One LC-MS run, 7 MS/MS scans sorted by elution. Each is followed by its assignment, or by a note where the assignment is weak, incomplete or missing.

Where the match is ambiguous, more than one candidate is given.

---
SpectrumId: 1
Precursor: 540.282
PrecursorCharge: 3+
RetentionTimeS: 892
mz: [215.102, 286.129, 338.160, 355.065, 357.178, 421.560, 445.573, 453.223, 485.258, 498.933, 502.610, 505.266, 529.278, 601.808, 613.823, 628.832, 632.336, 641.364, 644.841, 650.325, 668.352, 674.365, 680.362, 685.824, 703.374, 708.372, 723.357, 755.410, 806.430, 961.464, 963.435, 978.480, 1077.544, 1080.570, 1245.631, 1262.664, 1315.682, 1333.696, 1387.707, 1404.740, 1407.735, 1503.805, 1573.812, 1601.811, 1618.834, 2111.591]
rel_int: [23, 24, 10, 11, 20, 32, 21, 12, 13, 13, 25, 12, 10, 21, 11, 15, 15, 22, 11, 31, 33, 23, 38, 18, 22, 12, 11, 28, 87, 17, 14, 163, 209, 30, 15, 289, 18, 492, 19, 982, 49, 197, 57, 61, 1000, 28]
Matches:
* DVAAK[Carbamidomethyl]VGDRPGGYTR (0.75)
* other (0.25)
Fragment assignments: b2 215.10, b4 357.18, b9²⁺ 485.26, b6 641.36, y6 650.33, y7 806.43, y9 978.48, y10 1077.54, y11-NH3 1245.63, y11 1262.66, y12-H2O 1315.68, y12 1333.70, y13-NH3 1387.71, y13 1404.74, y14 1503.81, prec 1618.83

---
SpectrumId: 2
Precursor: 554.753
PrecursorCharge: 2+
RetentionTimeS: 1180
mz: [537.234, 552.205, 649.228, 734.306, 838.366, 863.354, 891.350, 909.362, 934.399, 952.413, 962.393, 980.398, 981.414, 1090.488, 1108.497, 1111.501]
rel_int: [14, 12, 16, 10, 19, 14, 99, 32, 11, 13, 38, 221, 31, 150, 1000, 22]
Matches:
* GVNPENLEAK plus a calcium ion in place of two protons (+37.947 Da), site not determined (0.40)
* other (0.60)
Fragment assignments: b6 649.23, y7 838.37, b8 891.35, y8-H2O 934.40, y8 952.41, b9 962.39, prec 1108.50

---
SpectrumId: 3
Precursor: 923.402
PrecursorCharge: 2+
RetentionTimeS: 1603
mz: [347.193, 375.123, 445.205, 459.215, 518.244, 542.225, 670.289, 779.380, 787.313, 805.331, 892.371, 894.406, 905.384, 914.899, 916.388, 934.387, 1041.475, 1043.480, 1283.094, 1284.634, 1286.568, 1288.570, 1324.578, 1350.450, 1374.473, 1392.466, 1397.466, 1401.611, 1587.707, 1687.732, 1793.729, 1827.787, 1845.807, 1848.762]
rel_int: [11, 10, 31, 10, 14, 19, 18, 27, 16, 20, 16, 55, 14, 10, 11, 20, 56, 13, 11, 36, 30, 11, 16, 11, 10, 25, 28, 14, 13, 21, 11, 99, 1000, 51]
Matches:
* TGTNADGSTFDFNGNTAR (0.90)
Fragment assignments: b5 445.21, b6-H2O 542.23, y7 779.38, b9 805.33, y8 894.41, prec-NH3²⁺ 914.90, b10-H2O 934.39, y9 1041.48, y12 1286.57, y13 1401.61, y16 1687.73, prec 1845.81

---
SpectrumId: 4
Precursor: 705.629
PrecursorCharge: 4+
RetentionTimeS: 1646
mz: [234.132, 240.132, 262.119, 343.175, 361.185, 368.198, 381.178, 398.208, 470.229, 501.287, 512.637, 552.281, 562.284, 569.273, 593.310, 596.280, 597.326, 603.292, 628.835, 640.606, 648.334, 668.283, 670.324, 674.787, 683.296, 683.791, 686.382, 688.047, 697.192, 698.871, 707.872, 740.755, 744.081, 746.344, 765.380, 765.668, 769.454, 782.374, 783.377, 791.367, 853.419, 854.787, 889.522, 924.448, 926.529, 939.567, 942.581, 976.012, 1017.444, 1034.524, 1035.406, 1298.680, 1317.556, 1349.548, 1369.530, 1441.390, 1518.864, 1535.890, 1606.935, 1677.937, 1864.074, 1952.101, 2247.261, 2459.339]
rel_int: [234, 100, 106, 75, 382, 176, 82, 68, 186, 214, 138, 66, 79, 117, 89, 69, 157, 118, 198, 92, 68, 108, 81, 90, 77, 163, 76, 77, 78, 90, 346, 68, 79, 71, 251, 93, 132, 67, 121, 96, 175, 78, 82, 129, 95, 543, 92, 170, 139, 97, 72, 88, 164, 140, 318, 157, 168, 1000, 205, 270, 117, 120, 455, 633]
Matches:
* NFVPDPAQSSVAAPAAQTKPAAAKPAVSK (0.85)
* other (0.15)
Fragment assignments: b2 262.12, b3-H2O 343.18, b3 361.19, int. PDPA 381.18, y16³⁺ 512.64, b6 670.32, y10 939.57, y16-NH3 1518.86, y16 1535.89, y17 1606.94, y20 1864.07, y24 2247.26, y26 2459.34

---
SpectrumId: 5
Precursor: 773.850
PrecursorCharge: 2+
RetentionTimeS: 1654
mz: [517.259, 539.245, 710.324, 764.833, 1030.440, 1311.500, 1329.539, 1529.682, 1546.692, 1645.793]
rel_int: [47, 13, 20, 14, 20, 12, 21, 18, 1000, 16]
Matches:
* GAGAQGFSGFQPSDAK with a sodium ion in place of a proton (+21.982 Da) (unlocalised) (0.40)
* other (0.60)
Fragment assignments: y5 539.25, prec-H2O²⁺ 764.83, b14 1329.54, prec 1546.69

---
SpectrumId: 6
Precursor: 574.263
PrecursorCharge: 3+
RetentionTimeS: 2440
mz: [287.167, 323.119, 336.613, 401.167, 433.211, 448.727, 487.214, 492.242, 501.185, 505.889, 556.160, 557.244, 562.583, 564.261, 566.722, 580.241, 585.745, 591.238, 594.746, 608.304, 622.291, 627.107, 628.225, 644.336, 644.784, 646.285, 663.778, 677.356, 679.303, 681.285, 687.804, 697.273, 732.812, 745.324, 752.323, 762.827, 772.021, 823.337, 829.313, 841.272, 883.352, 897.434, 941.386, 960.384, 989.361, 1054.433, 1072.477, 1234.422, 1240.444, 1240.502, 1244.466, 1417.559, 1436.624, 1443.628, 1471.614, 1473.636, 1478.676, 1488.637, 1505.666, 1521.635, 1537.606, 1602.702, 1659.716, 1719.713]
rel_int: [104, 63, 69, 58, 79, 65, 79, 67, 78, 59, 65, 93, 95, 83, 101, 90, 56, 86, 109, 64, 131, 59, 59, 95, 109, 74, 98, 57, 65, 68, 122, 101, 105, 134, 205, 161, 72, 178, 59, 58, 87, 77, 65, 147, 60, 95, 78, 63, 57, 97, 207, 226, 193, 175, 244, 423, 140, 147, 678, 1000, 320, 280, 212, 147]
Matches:
* NVAFTDILSDGSSENK with an aluminium ion in place of three protons (+23.958 Da) (unlocalised) (0.30)
* other (0.70)
Fragment assignments: y6²⁺ 323.12, y4 501.19, y11-H2O²⁺ 585.75, y11²⁺ 594.75, y6-NH3 628.23, y14-H2O²⁺ 745.32, y9 960.38, y13 1436.62

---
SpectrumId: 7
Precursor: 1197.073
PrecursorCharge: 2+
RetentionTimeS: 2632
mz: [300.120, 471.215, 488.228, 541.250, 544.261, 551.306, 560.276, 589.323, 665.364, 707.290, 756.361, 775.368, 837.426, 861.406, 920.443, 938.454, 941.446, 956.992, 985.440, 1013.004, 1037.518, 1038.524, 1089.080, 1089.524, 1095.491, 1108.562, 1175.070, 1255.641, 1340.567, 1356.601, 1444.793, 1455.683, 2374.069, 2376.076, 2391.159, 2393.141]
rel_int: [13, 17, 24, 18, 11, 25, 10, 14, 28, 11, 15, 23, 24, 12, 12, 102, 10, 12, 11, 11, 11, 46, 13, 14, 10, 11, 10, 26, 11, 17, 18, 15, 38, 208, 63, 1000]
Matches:
* TTDVAANTSNYFAVTGDNGSLFK (0.90)
Fragment assignments: b3-H2O 300.12, b5 488.23, y6 665.36, b8-H2O 756.36, y8 837.43, b9 861.41, y9-H2O 920.44, y9 938.45, y10 1037.52, y20²⁺ 1038.52, y11 1108.56, y12 1255.64, b13 1356.60, b14 1455.68, prec 2393.14

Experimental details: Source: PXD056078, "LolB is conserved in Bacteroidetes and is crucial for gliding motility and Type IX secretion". The sample was sourced from Flavobacterium johnsoniae. Proteins were proteolysed with trypsin. Recorded on timsTOF Pro.